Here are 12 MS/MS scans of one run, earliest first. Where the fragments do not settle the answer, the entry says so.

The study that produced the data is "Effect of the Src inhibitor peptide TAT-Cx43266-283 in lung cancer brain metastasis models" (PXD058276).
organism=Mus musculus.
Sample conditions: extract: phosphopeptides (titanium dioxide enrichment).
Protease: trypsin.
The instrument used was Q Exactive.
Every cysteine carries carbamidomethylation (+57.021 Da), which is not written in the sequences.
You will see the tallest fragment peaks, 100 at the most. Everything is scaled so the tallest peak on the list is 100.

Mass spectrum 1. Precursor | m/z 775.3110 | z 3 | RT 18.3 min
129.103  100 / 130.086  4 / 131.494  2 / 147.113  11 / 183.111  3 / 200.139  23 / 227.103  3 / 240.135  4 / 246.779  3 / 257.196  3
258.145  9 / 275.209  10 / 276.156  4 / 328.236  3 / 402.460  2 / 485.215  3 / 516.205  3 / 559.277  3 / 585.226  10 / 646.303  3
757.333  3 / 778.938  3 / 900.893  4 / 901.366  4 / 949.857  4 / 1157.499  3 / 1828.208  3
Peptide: AKKPES[Phospho]SKDSS[Phospho]EDESGPEEK [0.15]; alternatively AKKPESSKDS[Phospho]S[Phospho]EDESGPEEK [0.15]; alternatively AKKPESS[Phospho]KDSS[Phospho]EDESGPEEK [0.15]; alternatively AKKPES[Phospho]SKDS[Phospho]SEDESGPEEK [0.15]; alternatively something else [0.40]
Too few site-determining ions to place the modification firmly.
Matched peaks (first sequence):
y1-H2O 129.103
b2 200.139
y1 147.113
y2-H2O 258.145
y1-NH3 130.086
y2 276.156
y17-H3PO4²⁺ 949.857
y6 646.303
y5 559.277
y7-H2O 757.333
b2-NH3 183.111
b3 328.236

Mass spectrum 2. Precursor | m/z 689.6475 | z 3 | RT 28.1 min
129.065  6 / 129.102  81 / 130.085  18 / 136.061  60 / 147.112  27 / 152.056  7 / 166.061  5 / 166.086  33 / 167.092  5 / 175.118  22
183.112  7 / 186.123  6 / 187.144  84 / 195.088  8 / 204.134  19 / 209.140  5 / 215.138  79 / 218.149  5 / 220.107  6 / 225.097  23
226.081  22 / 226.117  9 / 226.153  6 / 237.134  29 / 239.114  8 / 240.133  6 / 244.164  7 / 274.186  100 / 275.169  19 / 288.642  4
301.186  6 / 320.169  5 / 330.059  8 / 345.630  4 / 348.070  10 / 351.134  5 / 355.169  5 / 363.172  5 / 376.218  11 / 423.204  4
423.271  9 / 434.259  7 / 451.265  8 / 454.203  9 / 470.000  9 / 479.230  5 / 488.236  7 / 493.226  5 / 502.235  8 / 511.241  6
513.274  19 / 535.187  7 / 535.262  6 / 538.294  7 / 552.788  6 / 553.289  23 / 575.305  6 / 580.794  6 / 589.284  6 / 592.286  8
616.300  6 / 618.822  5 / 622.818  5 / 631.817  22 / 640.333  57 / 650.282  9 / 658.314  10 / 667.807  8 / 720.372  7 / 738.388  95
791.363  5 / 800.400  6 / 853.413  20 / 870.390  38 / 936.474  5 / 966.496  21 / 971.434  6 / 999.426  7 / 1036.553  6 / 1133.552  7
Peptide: TLVHSS[Phospho]SDGHIDPQHTAGK [0.50]; alternatively TLVHSSS[Phospho]DGHIDPQHTAGK [0.35]; alternatively TLVHS[Phospho]SSDGHIDPQHTAGK [0.10]
Too few site-determining ions to place the modification firmly.
Matched peaks (first sequence):
y7 738.388
a2 187.144
y1-H2O 129.102
b2 215.138
y1 147.112
y9 966.496
y8 853.413
y2 204.134
y5 513.274
y3 275.169
y1-NH3 130.085
y4 376.218
a4 423.271
b10-H3PO4²⁺ 502.235
internal PQHTAG 592.286
b4 451.265
b5 538.294
y7-H2O 720.372
internal PQHTA 535.262
y11²⁺ 580.794
y2-H2O 186.123

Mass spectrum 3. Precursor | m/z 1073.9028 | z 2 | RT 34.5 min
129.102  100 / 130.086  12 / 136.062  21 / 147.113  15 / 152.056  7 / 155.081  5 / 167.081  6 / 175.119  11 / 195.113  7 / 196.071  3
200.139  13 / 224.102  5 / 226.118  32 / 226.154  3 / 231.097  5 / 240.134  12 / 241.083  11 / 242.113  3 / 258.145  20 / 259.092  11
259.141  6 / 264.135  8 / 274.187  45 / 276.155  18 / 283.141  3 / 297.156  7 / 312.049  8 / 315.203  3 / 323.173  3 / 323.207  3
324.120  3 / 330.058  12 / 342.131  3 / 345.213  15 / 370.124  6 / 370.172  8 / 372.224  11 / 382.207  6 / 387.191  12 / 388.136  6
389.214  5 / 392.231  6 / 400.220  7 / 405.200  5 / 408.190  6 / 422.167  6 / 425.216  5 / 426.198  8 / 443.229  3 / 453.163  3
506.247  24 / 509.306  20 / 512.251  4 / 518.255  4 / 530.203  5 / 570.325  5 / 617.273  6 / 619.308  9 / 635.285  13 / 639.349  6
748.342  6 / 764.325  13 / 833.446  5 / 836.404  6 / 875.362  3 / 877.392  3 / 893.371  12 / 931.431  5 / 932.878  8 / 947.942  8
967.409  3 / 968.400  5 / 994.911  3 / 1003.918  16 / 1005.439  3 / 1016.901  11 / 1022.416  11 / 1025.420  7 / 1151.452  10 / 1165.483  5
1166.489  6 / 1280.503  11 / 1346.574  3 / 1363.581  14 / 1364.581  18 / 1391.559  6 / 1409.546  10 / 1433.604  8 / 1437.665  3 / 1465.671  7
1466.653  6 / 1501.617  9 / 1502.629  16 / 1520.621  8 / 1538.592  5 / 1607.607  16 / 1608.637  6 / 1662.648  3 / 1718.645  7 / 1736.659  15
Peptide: SGPQCSS[Phospho]PTCQEETEDVR [0.65]; alternatively SGPQCS[Phospho]SPTCQEETEDVR [0.25]
Too few site-determining ions to place the modification firmly.
Matched peaks (first sequence):
y2 274.187
y11 iso1 1364.581
y11 1363.581
y1 175.119
y5 619.308
b4 370.172
y9 iso1 1166.489
y6 748.342
y9 1165.483
b3-H2O 224.102
y3 389.214
b5 530.203
y4 518.255
y7 877.392
y8 1005.439
b3 242.113

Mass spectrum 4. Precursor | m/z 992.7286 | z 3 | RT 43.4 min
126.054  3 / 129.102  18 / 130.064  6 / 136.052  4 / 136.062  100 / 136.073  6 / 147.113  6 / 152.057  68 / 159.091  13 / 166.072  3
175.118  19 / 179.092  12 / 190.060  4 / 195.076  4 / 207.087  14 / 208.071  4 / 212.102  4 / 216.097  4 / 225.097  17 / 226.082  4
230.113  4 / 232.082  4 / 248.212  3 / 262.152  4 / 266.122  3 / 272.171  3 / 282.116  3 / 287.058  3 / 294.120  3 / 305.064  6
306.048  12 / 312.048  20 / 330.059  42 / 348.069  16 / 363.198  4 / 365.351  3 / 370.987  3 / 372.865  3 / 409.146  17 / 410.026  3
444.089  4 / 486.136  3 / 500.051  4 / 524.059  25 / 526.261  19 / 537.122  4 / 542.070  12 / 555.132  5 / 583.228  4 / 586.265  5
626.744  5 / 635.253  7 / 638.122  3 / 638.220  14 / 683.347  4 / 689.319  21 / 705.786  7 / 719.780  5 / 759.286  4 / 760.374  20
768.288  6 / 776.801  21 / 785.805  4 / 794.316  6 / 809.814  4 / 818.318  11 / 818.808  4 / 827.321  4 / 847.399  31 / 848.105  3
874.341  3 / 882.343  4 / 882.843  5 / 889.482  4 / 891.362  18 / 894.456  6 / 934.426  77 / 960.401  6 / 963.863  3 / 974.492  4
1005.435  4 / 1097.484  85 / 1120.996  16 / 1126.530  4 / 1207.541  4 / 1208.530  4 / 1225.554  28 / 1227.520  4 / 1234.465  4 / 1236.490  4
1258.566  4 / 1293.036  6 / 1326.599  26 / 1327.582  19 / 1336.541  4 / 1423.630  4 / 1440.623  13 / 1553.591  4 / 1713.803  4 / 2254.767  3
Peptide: S[Phospho]HSDNDRPNCSWNTQYSSAYYTSR [0.55]; alternatively SHS[Phospho]DNDRPNCSWNTQYSSAYYTSR [0.40]
Too few site-determining ions to place the modification firmly.
Matched peaks (first sequence):
y9 1097.484
y8 934.426
y7 847.399
y10 1225.554
y11 1326.599
y5 689.319
b13-H3PO4²⁺ 776.801
y6 760.374
y4 526.261
y1 175.118
b8-H3PO4 891.362
b4-H3PO4 409.146
internal HS 225.097
y18²⁺ 1120.996
b2-H3PO4 207.087
b6-H3PO4 638.220
y12 1440.623
Imm-W 159.091
b7-H3PO4 794.316
y21²⁺ 1293.036
b2 305.064
Imm-Y 136.073
b11-H3PO4²⁺ 626.744
b12-H3PO4²⁺ 719.780
y2 262.152
b14-H3PO4²⁺ 827.321
y10-NH3 1208.530
y3 363.198
y22²⁺ 1336.541
internal TQ 230.113
internal PNCSWN 759.286
b10-H3PO4²⁺ 583.228
internal NT 216.097
y12-NH3 1423.630
y10-H2O 1207.541
internal PN 212.102
b2-H2O 287.058
b3-H3PO4 294.120

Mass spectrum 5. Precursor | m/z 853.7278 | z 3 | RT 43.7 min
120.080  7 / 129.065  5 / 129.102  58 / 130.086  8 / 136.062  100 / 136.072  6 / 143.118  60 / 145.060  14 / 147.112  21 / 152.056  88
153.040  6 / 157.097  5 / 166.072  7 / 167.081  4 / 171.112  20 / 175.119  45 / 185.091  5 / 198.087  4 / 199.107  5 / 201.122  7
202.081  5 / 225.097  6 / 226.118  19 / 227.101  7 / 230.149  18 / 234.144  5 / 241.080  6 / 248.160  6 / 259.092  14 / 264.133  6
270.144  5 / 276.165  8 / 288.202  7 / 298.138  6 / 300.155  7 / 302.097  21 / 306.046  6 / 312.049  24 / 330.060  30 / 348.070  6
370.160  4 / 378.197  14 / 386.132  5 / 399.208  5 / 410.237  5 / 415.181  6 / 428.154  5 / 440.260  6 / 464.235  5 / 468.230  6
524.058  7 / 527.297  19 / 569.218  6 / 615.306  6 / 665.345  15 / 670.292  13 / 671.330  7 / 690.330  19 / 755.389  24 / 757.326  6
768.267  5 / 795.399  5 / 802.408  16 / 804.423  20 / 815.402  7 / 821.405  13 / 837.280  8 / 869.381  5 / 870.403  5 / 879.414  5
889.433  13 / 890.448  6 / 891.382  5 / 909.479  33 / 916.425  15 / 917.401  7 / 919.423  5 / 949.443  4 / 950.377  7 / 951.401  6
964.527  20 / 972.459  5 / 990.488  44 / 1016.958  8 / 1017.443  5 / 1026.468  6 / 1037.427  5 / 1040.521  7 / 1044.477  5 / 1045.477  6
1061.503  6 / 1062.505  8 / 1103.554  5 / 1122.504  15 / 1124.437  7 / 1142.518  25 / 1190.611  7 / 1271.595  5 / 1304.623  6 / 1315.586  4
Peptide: RQNS[Phospho]SDSISSLNSITSHSSIGSSK [0.75]; alternatively RQNSS[Phospho]DSISSLNSITSHSSIGSSK [0.25]
Too few site-determining ions to place the modification firmly.
Matched peaks (first sequence):
y1-H2O 129.102
y10 990.488
y1 147.112
y8 802.408
y7 665.345
y4 378.197
y9 889.433
b6-H3PO4 670.292
b7-H2O 837.280
y1-NH3 130.086
b8-H2O 950.377
y12 1190.611
b10-H2O 1124.437
y13 1304.623
b4-H3PO4 468.230
b10-H3PO4 iso1 1045.477
b7-H3PO4 757.326
y2 234.144
b3 399.208
y11 1103.554
b8-H3PO4 870.403
b12-H3PO4 1271.595
b10-H3PO4 1044.477
y10-H2O 972.459
b7²⁺ 428.154
b6 768.267

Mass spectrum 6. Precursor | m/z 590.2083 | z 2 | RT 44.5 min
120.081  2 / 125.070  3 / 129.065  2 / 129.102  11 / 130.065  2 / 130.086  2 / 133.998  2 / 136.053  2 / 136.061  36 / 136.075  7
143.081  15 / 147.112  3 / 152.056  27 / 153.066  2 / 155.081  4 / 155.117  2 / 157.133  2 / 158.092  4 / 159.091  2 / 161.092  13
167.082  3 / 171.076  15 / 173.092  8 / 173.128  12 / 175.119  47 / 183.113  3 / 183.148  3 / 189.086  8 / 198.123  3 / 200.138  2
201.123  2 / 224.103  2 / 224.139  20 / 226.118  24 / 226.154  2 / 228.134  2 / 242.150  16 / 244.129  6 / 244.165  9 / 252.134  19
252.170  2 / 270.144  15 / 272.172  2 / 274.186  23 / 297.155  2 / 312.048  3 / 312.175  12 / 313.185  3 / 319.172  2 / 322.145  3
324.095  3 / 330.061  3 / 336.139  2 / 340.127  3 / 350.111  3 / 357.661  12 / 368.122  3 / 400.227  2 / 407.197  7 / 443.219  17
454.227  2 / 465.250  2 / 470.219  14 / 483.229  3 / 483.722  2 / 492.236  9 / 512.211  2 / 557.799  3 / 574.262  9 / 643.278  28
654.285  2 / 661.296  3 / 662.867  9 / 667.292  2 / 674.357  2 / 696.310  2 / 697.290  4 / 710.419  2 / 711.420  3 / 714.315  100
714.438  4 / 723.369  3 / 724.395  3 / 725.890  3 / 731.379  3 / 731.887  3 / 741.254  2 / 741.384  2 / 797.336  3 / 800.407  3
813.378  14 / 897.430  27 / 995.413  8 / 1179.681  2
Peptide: S[Phospho]TVAS[Phospho]MMHR [0.75]; alternatively ST[Phospho]VAS[Phospho]MMHR [0.25]
Too few site-determining ions to place the modification firmly.
Matched peaks (first sequence):
y6-H3PO4 714.315
y1 175.119
y5-H3PO4 643.278
y3 443.219
b3-H3PO4 270.144
b2-H3PO4 171.076
y7-H3PO4 813.378
y2 312.175
y6-H3PO4²⁺ 357.661
y4 574.262
y7-H3PO4²⁺ 407.197
y1-NH3 158.092
y5-H3PO4²⁺ 322.145
b3 368.122
b3-H2O 350.111
a3 340.127
y5 741.254

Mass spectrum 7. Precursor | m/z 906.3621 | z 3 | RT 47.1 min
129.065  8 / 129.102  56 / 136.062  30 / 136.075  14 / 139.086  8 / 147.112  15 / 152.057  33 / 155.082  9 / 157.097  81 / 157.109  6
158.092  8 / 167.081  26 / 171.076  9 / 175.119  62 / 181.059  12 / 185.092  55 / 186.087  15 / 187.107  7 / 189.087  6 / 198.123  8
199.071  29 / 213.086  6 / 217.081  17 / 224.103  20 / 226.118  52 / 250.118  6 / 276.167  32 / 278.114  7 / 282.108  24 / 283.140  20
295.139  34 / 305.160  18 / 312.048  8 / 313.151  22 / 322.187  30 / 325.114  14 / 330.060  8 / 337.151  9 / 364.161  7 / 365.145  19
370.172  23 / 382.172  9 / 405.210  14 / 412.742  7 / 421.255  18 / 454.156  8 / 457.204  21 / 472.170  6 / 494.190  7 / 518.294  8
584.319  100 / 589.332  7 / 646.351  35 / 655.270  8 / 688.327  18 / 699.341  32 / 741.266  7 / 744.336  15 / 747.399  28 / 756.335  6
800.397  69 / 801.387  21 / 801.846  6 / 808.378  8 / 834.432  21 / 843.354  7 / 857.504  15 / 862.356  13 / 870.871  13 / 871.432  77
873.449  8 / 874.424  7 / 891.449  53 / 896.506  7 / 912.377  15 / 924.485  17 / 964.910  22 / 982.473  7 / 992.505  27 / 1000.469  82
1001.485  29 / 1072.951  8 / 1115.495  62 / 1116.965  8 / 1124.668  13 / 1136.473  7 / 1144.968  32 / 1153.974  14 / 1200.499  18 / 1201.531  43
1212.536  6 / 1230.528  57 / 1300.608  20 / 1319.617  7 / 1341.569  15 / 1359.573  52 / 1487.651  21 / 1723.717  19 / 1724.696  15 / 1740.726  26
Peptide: SPQGSSES[Phospho]TSSDKEDDEATDYVFR [0.35]; alternatively SPQGSS[Phospho]ESTSSDKEDDEATDYVFR [0.25]; alternatively SPQGSSESTS[Phospho]SDKEDDEATDYVFR [0.15]; alternatively SPQGSSEST[Phospho]SSDKEDDEATDYVFR [0.10]; alternatively something else [0.15]
Too few site-determining ions to place the modification firmly.
Matched peaks (first sequence):
y4 584.319
y8 1000.469
a2 157.097
y7 871.432
y6 800.397
y1 175.119
y9 1115.495
y10 1230.528
b2 185.092
y11 1359.573
internal PQ 226.118
b3-H2O 295.139
y5 699.341
y2 322.187
internal SE-H2O 199.071
b2-H2O 167.081
b4 370.172
b3 313.151
y12 1487.651
b5 457.204
internal PQG 283.140
y2-NH3 305.160
y3 421.255
internal SE 217.081
y12²⁺ 744.336
y11-H2O 1341.569
internal QG 186.087
Imm-Y 136.075
y21-H3PO4²⁺ 1153.974
internal TS-H2O 171.076
b7-H2O 655.270
y1-NH3 158.092
internal PQ-CO 198.123
b9-H3PO4 843.354
y8-H2O 982.473
y1-H2O 157.109
internal TS 189.087
y13²⁺ 801.846

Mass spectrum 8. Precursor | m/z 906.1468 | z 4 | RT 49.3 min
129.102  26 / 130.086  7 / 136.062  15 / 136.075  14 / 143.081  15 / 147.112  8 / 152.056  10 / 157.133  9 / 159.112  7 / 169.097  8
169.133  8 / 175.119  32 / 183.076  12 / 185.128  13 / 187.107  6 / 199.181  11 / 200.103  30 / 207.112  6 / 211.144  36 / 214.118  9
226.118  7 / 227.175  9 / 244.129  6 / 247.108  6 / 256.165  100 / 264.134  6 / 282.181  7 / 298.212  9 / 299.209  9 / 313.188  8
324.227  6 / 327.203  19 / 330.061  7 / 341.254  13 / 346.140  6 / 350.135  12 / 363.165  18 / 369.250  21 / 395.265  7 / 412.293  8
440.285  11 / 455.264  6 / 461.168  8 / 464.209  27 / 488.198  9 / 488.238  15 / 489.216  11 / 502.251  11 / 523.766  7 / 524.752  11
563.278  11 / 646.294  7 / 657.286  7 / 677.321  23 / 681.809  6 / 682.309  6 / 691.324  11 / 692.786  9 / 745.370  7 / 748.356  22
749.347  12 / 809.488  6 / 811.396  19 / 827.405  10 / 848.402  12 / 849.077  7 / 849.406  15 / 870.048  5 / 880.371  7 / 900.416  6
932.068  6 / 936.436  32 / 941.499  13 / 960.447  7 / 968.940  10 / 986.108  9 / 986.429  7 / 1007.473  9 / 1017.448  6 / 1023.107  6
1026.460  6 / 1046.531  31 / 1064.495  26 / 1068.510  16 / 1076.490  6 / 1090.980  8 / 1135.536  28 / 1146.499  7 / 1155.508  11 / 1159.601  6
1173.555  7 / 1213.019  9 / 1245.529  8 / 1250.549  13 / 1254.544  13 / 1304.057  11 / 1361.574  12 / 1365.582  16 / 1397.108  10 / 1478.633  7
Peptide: AALLAQYADVT[Phospho]DEEDEADKKDDAGASTANVSSDR [0.95]
Explained intensity: 58%
Stretches of unproven order: Q6-T11, E16-D18, S31-D33
Matched peaks:
b3 256.165
y1 175.119
y9 936.436
internal AQ 200.103
y12 1135.536
y4 464.209
y11 1064.495
y6 677.321
y7 748.356
b4 369.250
y16²⁺ 811.396
internal AQY 363.165
y14 1365.582
y8 849.406
b2 143.081
Imm-Y 136.075
internal AL 185.128
a4 341.254
y24-H3PO4²⁺ 1254.544
y13 1250.549
y26-H3PO4²⁺ 1361.574
internal YAD 350.135
y5 563.278
internal LL-CO 199.181
b5 440.285
y22²⁺ 1155.508
y25-H3PO4²⁺ 1304.057
y27-H3PO4²⁺ 1397.108
y19²⁺ 968.940
internal NV 214.118
y23²⁺ 1213.019
y10 1007.473
internal ALL 298.212
internal LL 227.175
internal AL-CO 157.133
internal LAQ 313.188
y21²⁺ 1090.980
internal VS-H2O 169.097
a5 412.293
y19³⁺ 646.294
y22-H2O²⁺ 1146.499
internal VS-CO 159.112
y28-H3PO4²⁺ 1478.633
internal VS 187.107
y20²⁺ 1026.460
y20-H2O²⁺ 1017.448
internal DK 244.129

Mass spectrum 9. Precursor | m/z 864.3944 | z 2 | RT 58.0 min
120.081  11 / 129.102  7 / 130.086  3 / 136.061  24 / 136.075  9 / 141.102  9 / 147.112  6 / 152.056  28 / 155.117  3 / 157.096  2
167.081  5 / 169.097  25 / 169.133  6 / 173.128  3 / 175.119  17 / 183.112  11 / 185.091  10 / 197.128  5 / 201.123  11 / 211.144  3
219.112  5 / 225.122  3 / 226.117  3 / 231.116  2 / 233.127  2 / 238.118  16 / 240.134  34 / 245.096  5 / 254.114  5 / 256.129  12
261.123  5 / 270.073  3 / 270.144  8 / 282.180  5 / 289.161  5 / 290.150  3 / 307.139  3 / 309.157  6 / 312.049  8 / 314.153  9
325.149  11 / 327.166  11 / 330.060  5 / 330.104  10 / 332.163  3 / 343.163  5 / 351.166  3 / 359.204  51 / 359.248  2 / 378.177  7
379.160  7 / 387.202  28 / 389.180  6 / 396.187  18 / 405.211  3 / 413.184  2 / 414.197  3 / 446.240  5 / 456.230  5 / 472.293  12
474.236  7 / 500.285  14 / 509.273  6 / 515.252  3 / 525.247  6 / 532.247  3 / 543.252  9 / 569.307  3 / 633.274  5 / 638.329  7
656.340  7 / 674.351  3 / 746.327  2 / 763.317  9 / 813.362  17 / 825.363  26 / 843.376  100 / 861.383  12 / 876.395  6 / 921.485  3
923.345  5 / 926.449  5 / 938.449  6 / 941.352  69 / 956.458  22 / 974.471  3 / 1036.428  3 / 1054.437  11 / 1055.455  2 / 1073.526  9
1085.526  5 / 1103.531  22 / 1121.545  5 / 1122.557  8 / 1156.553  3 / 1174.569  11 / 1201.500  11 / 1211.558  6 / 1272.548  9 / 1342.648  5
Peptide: LSSPAAFLPACSS[Phospho]PSR [0.50]; alternatively LSSPAAFLPACS[Phospho]SPSR [0.50]
Too few site-determining ions to place the modification firmly.
Matched peaks (first sequence):
y8-H3PO4 843.376
y8 941.352
y3 359.204
internal PAA 240.134
internal PAAF 387.202
y10-H3PO4 1103.531
y9-H3PO4 956.458
y1 175.119
internal SPA-H2O 238.118
internal PAAFL 500.285
internal SPA 256.129
y10 1201.500
Imm-F 120.081
y11-H3PO4 1174.569
y9 1054.437
internal SPAA 327.166
b2-H2O 183.112
b2 201.123
y11 1272.548
b3-H2O 270.144
b7-H2O 656.340
b6-H2O 509.273
y8-H2O 923.345
internal LPA 282.180
y13-H3PO4 1342.648
internal SSPA 343.163
b7 674.351
internal AAF 290.150
y9-H2O 1036.428
a2 173.128
y5-H3PO4 515.252
y7-H3PO4 746.327

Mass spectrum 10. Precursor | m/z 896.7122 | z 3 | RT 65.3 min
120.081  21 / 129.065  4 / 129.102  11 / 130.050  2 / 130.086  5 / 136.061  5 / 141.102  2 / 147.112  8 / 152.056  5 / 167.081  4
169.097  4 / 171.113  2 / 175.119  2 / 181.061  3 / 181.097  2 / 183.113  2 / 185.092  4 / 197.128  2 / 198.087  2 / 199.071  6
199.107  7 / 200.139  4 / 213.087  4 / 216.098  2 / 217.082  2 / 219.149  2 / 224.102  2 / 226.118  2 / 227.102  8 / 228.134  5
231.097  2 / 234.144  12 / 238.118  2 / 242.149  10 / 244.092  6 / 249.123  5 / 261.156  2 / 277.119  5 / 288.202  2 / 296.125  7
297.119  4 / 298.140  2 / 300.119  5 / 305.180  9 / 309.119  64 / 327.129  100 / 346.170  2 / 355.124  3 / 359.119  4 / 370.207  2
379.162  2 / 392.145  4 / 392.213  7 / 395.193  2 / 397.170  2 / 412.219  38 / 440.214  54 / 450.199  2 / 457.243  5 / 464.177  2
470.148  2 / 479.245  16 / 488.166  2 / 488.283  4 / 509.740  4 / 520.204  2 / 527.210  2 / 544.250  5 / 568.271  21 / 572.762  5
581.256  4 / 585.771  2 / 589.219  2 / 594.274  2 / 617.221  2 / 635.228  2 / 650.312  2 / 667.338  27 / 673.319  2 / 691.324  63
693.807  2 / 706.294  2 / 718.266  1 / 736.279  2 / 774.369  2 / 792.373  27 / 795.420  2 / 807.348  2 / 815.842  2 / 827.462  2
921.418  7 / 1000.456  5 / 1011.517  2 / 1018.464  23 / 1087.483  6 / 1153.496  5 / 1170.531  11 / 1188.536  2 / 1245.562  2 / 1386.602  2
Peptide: [Gln->pyro-Glu]-QSQIQVFEDGADTTS[Phospho]PETPDSSASK [0.98]
Explained intensity: 84%
Stretches of unproven order: Q1-S2, F7-S15
Matched peaks:
b3 327.129
b3-H2O 309.119
y7 691.324
b4 440.214
a4 412.219
y8 792.373
b6 667.338
y10 1018.464
Imm-F 120.081
b5 568.271
y5 479.245
y2 234.144
y1-H2O 129.102
internal QI 242.149
y3 305.180
internal PE 227.102
y1 147.112
y4 392.213
y9 921.418
internal TP 199.107
b2 199.071
y11-H3PO4 1087.483
internal DGA 244.092
internal FE 277.119
internal FE-CO 249.123
y1-NH3 130.086
internal QV 228.134
internal PDS 300.119
internal SQIQ 457.243
y10-H2O 1000.456
y11-H3PO4²⁺ 544.250
internal QV-CO 200.139
internal PD 213.087
internal DGAD 359.119
y10²⁺ 509.740
internal GA 129.065
internal FED 392.145
internal IQVF 488.283
internal PD-CO 185.092
b2-H2O 181.061
internal SQ-H2O 198.087
y7-H2O 673.319
internal DT 217.082
y6 594.274
internal TP-CO 171.113
internal SQ 216.098
b6-NH3 650.312
internal TP-H2O 181.097
internal QIQ 370.207
y8-H2O 774.369
internal ET 231.097
y7²⁺ 346.170
y12-H3PO4 1188.536

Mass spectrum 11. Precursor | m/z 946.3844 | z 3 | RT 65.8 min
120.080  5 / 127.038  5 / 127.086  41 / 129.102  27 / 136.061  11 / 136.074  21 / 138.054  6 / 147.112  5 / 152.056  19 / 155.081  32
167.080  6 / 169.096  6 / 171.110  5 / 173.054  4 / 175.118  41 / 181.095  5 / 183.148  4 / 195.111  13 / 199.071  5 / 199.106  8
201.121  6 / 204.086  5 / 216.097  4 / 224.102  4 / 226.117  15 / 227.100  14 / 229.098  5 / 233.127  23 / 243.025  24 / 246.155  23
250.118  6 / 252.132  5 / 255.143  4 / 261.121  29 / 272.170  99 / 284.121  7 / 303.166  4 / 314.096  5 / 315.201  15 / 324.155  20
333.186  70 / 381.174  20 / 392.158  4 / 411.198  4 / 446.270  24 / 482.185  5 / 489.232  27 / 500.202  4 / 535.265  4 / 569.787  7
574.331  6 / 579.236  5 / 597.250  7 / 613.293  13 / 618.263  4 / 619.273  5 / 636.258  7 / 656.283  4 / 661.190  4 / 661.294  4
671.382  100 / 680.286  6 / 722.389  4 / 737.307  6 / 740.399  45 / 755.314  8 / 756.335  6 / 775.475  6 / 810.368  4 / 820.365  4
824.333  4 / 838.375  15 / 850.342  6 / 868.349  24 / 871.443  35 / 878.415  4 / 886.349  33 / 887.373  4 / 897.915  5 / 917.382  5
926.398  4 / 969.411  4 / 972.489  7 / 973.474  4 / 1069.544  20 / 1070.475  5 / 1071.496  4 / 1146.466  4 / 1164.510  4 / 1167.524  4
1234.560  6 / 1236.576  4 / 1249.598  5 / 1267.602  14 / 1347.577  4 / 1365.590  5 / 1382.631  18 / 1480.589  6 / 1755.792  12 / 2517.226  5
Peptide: GPPEGSETMPYIDES[Phospho]PTMS[Phospho]PQLSAR [0.99]
Explained intensity: 63%
Stretches of unproven order: G1-P2, G5-T8, P10-Y11, I12-S15
Matched peaks:
y6 671.382
y3 333.186
y7-H3PO4 740.399
a2 127.086
y1 175.118
y8-H3PO4 871.443
b9 886.349
b2 155.081
internal PY 261.121
internal PYID 489.232
y4 446.270
b9-H2O 868.349
y2 246.155
internal PY-CO 233.127
Imm-Y 136.074
internal PPE 324.155
y10-H3PO4 1069.544
b4 381.174
y7 838.375
internal PQ 226.117
internal PE 227.100
internal PP 195.111
b8 755.314
internal PT 199.106
internal PPEGSE 597.250
b7-H2O 636.258
y9-H3PO4 972.489
internal PEG 284.121
internal LS 201.121
y5 574.331
y13-H3PO4 1480.589
b8-H2O 737.307
b3 252.132
internal PT-H2O 181.095
internal PT-CO 171.110
internal MP 229.098
y9 1070.475
y12-H3PO4 1365.590
y8 969.411
y7-H2O 820.365
b11 1146.466
y10 1167.524
y10-H3PO4²⁺ 535.265

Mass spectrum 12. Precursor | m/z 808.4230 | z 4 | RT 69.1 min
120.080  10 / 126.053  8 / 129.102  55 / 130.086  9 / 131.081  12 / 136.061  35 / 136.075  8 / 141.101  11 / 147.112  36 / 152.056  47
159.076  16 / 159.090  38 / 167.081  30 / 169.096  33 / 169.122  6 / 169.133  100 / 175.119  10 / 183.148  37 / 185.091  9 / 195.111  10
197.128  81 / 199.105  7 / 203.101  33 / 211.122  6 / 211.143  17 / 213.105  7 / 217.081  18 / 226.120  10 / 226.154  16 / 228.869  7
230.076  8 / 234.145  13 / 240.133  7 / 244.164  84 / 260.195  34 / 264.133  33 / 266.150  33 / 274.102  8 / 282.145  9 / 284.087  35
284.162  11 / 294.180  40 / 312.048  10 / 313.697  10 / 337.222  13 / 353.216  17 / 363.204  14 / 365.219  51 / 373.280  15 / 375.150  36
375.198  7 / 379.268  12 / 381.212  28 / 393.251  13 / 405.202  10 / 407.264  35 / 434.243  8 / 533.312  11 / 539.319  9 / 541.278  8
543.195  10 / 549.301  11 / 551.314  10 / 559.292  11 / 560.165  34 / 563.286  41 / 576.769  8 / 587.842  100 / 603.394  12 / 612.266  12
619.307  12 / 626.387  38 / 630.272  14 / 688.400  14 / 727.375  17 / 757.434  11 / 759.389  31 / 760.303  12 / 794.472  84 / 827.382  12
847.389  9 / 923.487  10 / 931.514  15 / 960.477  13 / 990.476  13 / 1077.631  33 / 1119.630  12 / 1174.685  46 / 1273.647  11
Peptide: SADTPSAPS[Phospho]PPPTPAPVPVPLPPSVPAPVSVPK [0.75]; alternatively SADTPSAPSPPPT[Phospho]PAPVPVPLPPSVPAPVSVPK [0.15]
Too few site-determining ions to place the modification firmly.
Matched peaks (first sequence):
y12²⁺ 587.842
y2 244.164
y8 794.472
y1-H2O 129.102
internal PAPV 365.219
y12 1174.685
internal PVP 294.180
y6 626.387
y1 147.112
b4 375.150
internal PVPL 407.264
internal PAP 266.150
y11 1077.631
internal PPS-H2O 264.133
internal PPSV 381.212
b2 159.076
y2-H2O 226.154
b7 630.272
internal PVPV 393.251
a2 131.081
b7-H2O 612.266
internal PSV 284.162
internal PPSVPA 549.301
internal PAPVSV 551.314
y6²⁺ 313.697
y1-NH3 130.086
internal PPS 282.145
y11²⁺ 539.319
b3 274.102